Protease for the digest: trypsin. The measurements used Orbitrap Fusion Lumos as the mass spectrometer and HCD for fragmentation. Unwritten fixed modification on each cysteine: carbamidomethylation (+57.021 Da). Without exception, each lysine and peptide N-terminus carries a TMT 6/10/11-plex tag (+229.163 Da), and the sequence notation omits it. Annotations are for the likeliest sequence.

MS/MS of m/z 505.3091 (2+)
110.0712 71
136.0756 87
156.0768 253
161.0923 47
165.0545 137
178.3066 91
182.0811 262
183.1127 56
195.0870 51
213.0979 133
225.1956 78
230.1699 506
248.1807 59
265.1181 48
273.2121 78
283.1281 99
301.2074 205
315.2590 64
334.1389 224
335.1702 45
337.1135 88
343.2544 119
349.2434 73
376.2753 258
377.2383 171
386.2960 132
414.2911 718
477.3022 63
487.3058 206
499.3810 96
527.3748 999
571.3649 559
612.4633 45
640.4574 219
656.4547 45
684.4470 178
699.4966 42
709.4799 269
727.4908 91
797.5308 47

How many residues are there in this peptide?
Number of residues: 7.

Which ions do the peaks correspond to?
182.0811 = y1 +Y; 283.1281 = y2 +T; 301.2074 = b1 +A; 414.2911 = b2 +L; 527.3748 = b3 +L; 640.4574 = b4 +L; 727.4908 = b5 +S; 265.1181 = y2-H2O; 709.4799 = b5-H2O; 273.2121 = a1; 386.2960 = a2; 499.3810 = a3; 612.4633 = a4; 699.4966 = a5; 136.0756 = immonium Y; 230.1699 = tag ion

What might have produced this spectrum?
1. ALLLSTY, probability 0.99